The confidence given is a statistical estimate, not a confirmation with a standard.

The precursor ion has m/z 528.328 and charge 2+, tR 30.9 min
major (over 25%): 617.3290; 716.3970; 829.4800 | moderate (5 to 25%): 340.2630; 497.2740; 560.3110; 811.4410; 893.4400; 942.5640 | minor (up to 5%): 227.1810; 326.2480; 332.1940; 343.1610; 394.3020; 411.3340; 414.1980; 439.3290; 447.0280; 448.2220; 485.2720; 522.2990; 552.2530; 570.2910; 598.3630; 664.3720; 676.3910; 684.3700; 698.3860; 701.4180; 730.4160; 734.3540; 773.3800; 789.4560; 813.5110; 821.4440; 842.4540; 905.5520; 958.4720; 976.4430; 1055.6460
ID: LLLVGLDGAGK
How sure: 98%
Chemical formula: C48H86N12O14 | Backbone bonds with an ion: 6 of 10 | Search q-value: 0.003
Labelled peaks: internal LLV = 326.2480; y4 = 332.1940; b3 = 340.2630; internal GLDG = 343.1610; a4 = 411.3340; b4 = 439.3290; y6 = 560.3110; y7 = 617.3290; y8-H2O = 698.3860; y8 = 716.3970; y9 = 829.4800; y10 = 942.5640; precursor = 1055.6460

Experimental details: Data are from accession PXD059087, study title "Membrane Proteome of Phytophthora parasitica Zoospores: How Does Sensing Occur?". Species of origin: Phytophthora nicotianae. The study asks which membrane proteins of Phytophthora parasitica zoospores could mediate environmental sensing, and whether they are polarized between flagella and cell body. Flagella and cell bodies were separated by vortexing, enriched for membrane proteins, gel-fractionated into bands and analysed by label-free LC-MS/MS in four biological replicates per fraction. Sample conditions: material: zoospore flagella membrane fraction; time: zoospore stage; medium: V8 liquid medium, then 2% water agar for 7 days, zoospores released in water; extract: membrane-enriched (Mem-PER), SDS-PAGE gel band in-gel tryptic digest. The digesting enzyme was trypsin. Acquisition instrument: timsTOF Pro.